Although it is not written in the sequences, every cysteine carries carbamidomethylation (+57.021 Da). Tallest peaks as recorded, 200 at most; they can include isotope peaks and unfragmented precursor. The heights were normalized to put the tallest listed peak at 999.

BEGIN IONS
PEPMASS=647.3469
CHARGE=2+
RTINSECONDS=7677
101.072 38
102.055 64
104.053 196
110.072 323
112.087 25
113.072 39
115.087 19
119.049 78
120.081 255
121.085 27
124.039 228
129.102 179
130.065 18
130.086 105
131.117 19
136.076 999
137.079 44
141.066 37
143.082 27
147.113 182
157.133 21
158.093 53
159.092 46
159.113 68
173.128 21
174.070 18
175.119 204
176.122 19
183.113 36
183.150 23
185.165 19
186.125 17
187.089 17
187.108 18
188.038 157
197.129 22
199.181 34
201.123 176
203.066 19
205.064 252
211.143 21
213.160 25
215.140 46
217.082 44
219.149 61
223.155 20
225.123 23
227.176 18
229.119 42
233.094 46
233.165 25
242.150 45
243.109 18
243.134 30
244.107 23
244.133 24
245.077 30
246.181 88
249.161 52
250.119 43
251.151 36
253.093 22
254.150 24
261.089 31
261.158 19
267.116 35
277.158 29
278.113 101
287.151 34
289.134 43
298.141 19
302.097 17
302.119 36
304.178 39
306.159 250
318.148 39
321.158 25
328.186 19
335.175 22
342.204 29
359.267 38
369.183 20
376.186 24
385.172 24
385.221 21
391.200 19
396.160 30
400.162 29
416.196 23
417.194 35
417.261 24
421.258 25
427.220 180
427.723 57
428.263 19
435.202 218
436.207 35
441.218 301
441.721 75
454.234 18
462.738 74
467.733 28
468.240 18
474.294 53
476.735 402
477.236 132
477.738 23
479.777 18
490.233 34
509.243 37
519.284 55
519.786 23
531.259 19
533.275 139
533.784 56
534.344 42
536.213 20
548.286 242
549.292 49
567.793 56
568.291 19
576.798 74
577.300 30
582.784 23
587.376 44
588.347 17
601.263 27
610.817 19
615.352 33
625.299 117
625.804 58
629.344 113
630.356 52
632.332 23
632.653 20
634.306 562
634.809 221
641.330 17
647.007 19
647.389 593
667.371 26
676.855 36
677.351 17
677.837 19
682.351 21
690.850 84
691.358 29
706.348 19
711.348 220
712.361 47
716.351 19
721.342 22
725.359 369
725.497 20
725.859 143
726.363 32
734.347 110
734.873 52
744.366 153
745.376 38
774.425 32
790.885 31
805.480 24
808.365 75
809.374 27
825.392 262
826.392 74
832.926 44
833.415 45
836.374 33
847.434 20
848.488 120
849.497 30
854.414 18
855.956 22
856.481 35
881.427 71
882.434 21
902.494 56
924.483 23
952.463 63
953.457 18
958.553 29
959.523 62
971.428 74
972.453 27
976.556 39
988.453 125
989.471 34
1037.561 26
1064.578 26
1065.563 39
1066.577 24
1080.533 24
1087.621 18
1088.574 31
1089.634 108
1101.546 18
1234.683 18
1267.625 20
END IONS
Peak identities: imm(Q) 101.072, imm(M) 104.053, imm(F) 120.081, imm(F) iso1 121.085, y1-H2O 129.102, y1-NH3 130.086, b2-CH4SO 141.066, y1 147.113, b2 205.064, y2 246.181, b3-CH4SO 254.150, b3 318.148, y3 359.267, y4 474.294, y8-H2O^2 479.777, y5 587.376, p-CH4SO^2 615.352, y7 848.488, y7 iso1 849.497, y8-NH3 959.523, y8 976.556, y9 1089.634
Possible peptides:
1) GM[Oxidation]LQNFLDLVK (confidence 0.99)
Formula: C58H96N14O17S
Monoisotopic mass: 1292.6799 Da
Intensity explained: 14%
Bond coverage: 8 of 10
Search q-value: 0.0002
Order taken from the database: G1-M2, N5-F6
Probable second peptide in the scan: FRIPDDHAISDLSMYNYIEMR/4 at m/z 647.31, with y1 175.119, b2 304.178, y2 306.159, b3 417.261, y3 435.202, y4 548.286, b5 629.344, y5 711.348, b6 744.366, y6 825.392, b7 881.427, b8 952.463, y7 988.453

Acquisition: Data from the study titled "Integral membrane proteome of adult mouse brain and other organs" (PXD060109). Biological source: Mus musculus. Recorded for this sample: genotype: wild type; material: kidney; extract: integral membrane fraction (carbonate-extracted); time: adult. The protease here was trypsin.